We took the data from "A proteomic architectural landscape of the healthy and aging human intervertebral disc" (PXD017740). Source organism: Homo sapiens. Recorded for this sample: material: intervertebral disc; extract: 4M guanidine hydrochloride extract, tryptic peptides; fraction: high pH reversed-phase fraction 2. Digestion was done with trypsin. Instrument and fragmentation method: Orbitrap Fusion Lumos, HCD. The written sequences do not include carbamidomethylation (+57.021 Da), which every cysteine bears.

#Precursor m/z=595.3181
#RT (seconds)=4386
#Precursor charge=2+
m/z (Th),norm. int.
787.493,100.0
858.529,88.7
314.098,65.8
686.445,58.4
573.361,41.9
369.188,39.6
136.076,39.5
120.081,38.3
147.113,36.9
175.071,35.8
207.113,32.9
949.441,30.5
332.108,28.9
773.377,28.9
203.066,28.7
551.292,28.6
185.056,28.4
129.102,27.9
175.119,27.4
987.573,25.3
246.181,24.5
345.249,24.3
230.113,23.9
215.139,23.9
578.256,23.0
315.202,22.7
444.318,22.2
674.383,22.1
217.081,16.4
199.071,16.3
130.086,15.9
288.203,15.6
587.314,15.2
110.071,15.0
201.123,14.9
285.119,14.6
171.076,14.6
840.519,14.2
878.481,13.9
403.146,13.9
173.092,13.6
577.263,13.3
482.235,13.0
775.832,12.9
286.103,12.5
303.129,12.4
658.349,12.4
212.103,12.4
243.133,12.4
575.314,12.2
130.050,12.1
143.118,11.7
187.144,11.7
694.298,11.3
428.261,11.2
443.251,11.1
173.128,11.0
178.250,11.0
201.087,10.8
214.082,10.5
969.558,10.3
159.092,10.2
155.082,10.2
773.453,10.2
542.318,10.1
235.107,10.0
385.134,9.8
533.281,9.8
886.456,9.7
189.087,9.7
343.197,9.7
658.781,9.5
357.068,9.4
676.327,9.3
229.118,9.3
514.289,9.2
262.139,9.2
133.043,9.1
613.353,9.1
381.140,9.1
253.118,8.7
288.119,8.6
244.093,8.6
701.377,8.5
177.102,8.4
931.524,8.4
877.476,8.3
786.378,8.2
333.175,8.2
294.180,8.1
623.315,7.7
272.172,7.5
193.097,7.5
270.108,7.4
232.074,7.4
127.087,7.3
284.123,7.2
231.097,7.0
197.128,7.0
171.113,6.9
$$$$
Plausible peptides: {"DSEATLEVVVK": 0.99}
Modifications: none
Molecular formula: C51H88N12O20
Precursor error: -1.8 ppm
Share of listed intensity explained: 41%
Cleavages seen: 9 of 10
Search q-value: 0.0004
Organism: Homo sapiens
Observed mass: 1188.622 Da
Fragment annotation: {"y1": 147.113, "y2": 246.181, "y3": 345.249, "y4": 444.318, "y5": 573.361, "y6": 686.445, "y7": 787.493, "y8": 858.529, "y9": 987.573, "b2": 203.066, "b3": 332.108, "b4": 403.146, "y1-H2O": 129.102, "y1-NH3": 130.086, "y8-H2O": 840.519, "y9-H2O": 969.558, "b2-H2O": 185.056, "b3-H2O": 314.098, "b4-H2O": 385.134, "a2": 175.071, "int. SEA-H2O": 270.108, "int. SEA": 288.119, "int. TLEV": 443.251}